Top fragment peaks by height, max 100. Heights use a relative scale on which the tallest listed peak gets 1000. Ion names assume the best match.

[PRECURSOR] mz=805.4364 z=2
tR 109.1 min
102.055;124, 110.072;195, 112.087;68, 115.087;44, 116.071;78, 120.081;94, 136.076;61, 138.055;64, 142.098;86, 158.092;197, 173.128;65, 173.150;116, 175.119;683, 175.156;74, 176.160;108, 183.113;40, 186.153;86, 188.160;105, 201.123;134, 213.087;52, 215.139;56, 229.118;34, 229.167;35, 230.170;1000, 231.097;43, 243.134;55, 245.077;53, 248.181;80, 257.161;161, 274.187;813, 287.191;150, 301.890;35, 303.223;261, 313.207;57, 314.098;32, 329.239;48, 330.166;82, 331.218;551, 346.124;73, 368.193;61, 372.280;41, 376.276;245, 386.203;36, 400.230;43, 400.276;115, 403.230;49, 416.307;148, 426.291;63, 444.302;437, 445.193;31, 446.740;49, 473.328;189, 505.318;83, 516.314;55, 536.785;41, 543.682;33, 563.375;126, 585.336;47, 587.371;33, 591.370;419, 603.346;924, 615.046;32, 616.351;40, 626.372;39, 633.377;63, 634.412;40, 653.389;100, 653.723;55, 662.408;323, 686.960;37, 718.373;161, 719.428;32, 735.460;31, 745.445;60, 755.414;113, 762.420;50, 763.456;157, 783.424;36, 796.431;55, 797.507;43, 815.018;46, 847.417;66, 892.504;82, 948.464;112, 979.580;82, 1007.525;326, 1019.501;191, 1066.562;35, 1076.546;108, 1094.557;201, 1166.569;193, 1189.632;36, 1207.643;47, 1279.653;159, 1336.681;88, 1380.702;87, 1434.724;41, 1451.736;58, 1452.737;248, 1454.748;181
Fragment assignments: y1 175.12; y2 274.19; y3 403.23; y4 516.31; y5 603.35; y6 718.37; y7 847.42; y8 948.46; y9 1019.50; y10 1166.57; y11 1279.65; b1 331.22; b2 444.30; b3 591.37; b4 662.41; b5 763.46; b6 892.50; b7 1007.53; b8 1094.56; b9 1207.64; b10 1336.68; y1-NH3 158.09; y2-NH3 257.16; y3-NH3 386.20; y5-H2O 585.34; b2-H2O 426.29; b5-H2O 745.45; b8-H2O 1076.55; b9-H2O 1189.63; a1 303.22; a2 416.31; a3 563.38; a4 634.41; a5 735.46; a8 1066.56; prec-H2O^2+ 796.43; internal SL-CO 173.13; internal SL-H2O 183.11; internal SL 201.12; internal TE-H2O 213.09; internal LE-CO 215.14; internal EV 229.12; internal TE 231.10; internal LE 243.13; internal ED 245.08; internal SLE 330.17; internal TED 346.12; internal EDSL 445.19; E immonium 102.06; R-NH3 immonium 112.09; F immonium 120.08; cleaved tag 230.17
Matches:
* [+229.1629]-TLFATEDSLEVR (near certain, 99%)
Modified residues: a TMT 6/10/11-plex tag on the N-terminus | Calculated monoisotopic mass: 1608.8562 Da | Bonds covered: 11 of 11 | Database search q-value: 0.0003 | From protein: Unconventional myosin-Ic (Myo1c, Q9WTI7) | Taxon: Mus musculus | Precursor neutral mass: 1608.858 Da | Residues whose order the peaks leave open: none

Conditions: The sample material stems from Mus musculus. Recorded for this sample: material: heart; mixed conditions: sexes and strains or genotypes in one TMT set; fraction: 3. The digestion used trypsin. Fragment spectra were generated by HCD and measured on Q Exactive HF.